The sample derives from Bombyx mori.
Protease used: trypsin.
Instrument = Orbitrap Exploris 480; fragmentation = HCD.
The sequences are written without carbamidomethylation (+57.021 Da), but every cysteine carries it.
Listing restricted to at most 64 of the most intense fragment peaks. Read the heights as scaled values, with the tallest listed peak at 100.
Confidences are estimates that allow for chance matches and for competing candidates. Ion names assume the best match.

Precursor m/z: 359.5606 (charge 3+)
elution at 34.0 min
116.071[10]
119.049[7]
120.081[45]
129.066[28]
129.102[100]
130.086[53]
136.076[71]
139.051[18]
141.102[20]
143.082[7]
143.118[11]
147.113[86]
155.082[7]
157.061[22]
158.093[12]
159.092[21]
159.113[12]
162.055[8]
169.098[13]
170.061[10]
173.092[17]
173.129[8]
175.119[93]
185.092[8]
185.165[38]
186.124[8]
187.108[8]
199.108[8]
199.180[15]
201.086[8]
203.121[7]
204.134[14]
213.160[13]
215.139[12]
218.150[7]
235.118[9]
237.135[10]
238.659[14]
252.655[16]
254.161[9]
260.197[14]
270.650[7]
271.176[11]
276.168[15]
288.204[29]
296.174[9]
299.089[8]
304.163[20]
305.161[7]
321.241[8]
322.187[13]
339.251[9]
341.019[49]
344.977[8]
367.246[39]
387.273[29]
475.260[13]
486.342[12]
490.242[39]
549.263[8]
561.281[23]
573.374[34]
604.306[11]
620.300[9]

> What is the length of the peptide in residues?
9 residues long.

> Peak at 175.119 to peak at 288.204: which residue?
The gap equals 113.085 and corresponds to leucine or isoleucine (L/I), which has a residue mass of 113.084.

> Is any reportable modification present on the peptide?
Modifications to report: none.

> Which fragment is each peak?
175.119 is y1; 288.204 is y2; 387.273 is y3; 486.342 is y4; 573.374 is y5; 254.161 is b2; 367.246 is b3; 252.655 is b4^2; 296.174 is b5^2; 158.093 is y1-17; 271.176 is y2-17; 237.135 is b2-17; 339.251 is a3

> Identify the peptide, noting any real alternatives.
RPIHSVVLR
Confidence: almost certain, 99%

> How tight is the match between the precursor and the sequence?
The error is -1.4 ppm relative to the theoretical m/z of 359.5611.

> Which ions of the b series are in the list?
b2, b3, b4 and b5.

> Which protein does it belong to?
Mitochondrial chaperone BCS1 (101736280, A0A8R2ARU0), residues 187 to 195.